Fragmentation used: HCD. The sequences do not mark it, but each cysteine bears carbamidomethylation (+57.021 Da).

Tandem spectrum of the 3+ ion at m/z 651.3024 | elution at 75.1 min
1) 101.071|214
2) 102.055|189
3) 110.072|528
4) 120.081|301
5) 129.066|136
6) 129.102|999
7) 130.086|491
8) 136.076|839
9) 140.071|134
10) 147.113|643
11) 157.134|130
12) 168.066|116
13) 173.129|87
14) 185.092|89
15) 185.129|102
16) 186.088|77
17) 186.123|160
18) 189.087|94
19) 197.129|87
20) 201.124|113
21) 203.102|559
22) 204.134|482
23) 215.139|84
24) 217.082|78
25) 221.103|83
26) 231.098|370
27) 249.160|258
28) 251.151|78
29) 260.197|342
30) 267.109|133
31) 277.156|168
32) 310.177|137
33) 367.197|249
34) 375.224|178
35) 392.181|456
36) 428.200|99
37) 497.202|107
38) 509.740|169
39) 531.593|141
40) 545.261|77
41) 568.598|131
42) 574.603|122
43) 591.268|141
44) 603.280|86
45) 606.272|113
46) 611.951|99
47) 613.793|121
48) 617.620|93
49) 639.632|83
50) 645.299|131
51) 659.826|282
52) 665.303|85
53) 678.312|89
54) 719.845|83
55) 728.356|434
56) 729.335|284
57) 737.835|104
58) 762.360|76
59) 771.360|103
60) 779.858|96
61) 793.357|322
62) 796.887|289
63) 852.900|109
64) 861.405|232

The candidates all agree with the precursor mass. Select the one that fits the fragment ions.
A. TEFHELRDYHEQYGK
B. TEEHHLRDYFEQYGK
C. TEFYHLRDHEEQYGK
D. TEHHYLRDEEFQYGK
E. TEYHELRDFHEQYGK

B, TEEHHLRDYFEQYGK.

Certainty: 99%
Labelled peaks: 101.071 -> imm. Q; 102.055 -> imm. E; 110.072 -> imm. H; 120.081 -> imm. F; 129.102 -> y1-H2O; 130.086 -> y1-NH3; 136.076 -> imm. Y; 147.113 -> y1; 186.123 -> y2-H2O; 203.102 -> a2; 204.134 -> y2; 231.098 -> b2; 251.151 -> int(HL); 267.109 -> int(EH); 367.197 -> y3; 497.202 -> b4; 509.740 -> b8^2; 531.593 -> y12^3; 574.603 -> y13^3; 591.268 -> b9^2; 603.280 -> y9^2; 617.620 -> y14^3; 645.299 -> prec-H2O^3; 659.826 -> y10^2; 719.845 -> y11-NH3^2; 728.356 -> y11^2; 729.335 -> b11^2; 771.360 -> y6; 793.357 -> b12^2; 796.887 -> y12^2; 852.900 -> y13-NH3^2; 861.405 -> y13^2